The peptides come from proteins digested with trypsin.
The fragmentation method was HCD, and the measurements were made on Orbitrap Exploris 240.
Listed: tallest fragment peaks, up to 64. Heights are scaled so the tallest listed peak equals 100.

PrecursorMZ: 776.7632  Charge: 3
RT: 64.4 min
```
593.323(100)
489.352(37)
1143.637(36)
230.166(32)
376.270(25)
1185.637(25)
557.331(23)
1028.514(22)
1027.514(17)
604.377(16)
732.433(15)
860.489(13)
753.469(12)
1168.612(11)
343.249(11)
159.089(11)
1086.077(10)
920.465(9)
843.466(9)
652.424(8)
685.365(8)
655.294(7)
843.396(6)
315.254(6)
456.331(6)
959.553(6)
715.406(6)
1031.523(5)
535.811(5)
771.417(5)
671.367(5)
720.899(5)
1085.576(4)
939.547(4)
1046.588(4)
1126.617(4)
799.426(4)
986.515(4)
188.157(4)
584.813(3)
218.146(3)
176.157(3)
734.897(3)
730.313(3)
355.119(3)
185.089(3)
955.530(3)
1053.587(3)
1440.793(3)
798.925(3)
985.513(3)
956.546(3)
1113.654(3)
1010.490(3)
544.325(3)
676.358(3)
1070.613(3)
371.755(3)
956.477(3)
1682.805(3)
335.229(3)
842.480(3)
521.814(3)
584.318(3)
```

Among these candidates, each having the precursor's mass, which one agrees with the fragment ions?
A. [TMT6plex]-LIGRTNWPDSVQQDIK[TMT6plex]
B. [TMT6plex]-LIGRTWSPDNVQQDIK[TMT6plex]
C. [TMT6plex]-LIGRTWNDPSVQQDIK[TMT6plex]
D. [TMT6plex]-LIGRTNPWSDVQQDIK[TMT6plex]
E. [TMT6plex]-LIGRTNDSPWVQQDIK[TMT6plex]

The peptide is [TMT6plex]-LIGRTWNDPSVQQDIK[TMT6plex] (C). How many b and y ions does each candidate match? 16 for A, 13 for B, 19 for C, 13 for D and 13 for E.

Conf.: 99%
Explained peaks: 593.323 b8^2+, 489.352 y2, 1143.637 y8, 230.166 whole tag, 376.270 y1, 1185.637 b8, 604.377 y3, 732.433 y4, 860.489 y5, 753.469 b5-NH3, 1168.612 b8-NH3, 343.249 b1, 159.089 imm(W), 920.465 b14^2+, 843.466 y5-NH3, 652.424 b4-NH3, 685.365 b10^2+, 655.294 int(PSVQQD), 315.254 a1, 456.331 b2, 959.553 y6, 715.406 y4-NH3, 535.811 b7^2+, 939.547 b6-NH3, 1046.588 y7, 1126.617 y8-NH3, 799.426 b12^2+ isotope, 584.813 b8-NH3^2+, 734.897 b11^2+, 185.089 int(PS), 1053.587 b7-NH3, 798.925 b12^2+, 676.358 b10-H2O^2+, 1070.613 b7, 335.229 b4^2+, 842.480 y5-H2O, 584.318 b8-H2O^2+